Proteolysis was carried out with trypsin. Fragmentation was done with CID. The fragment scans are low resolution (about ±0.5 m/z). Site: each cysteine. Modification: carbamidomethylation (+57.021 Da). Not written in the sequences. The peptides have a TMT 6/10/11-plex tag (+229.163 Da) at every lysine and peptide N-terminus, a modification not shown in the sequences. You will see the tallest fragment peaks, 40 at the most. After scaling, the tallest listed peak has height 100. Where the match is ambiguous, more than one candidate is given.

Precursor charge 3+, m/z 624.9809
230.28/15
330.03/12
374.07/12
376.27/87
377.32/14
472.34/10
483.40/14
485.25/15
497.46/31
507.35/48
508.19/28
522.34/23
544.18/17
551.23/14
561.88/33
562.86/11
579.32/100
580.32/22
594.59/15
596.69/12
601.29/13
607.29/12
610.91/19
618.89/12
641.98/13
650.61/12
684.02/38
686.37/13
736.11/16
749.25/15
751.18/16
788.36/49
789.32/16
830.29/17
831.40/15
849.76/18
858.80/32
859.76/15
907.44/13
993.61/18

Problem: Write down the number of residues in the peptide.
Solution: It contains 12 residues.

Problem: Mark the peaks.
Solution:
- 376.27: y1
- 377.32: y1 isotope
- 497.46: b7^2
- 507.35: y2
- 522.34: y6^2
- 551.23: a3 or y7^2
- 561.88: b8^2
- 579.32: b3
- 580.32: b3 isotope
- 684.02: b10^2
- 749.25: b11^2
- 751.18: y4
- 830.29: b6
- 993.61: b7

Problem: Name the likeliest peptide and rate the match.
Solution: AFMPPGYEEDMK
Posterior probability: 99%

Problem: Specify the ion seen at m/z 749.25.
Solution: m/z 749.25 is due to b11^2, that is, the first 11 residues (AFMPPGYEEDM), charge 2+.

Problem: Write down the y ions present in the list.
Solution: y1, y2, y4 and y6.

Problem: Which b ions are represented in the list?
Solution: b3, b6, b7, b8, b10 and b11.

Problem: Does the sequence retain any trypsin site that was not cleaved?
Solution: No, none.